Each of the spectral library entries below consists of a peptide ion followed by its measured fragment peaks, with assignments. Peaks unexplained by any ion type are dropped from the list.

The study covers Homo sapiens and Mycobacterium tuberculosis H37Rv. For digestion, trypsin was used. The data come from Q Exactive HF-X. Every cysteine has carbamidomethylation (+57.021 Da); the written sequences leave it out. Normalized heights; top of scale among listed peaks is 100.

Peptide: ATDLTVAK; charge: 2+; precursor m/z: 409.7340
• pk 129.102 39 [y1-H2O]
• pk 130.086 11 [y1-NH3]
• pk 145.097 83 [a2]
• pk 147.113 31 [y1]
• pk 155.082 21 [b2-H2O]
• pk 173.092 47 [b2]
• pk 201.123 20 [y2-NH3]
• pk 218.150 45 [y2]
• pk 270.109 13 [b3-H2O]
• pk 312.155 26 [int TDL-H2O]
• pk 317.218 21 [y3]
• pk 330.166 24 [int TDL]
• pk 418.266 35 [y4]
• pk 531.350 40 [y5]
• pk 646.377 100 [y6]
• pk 747.425 25 [y7]
Conf.: 99%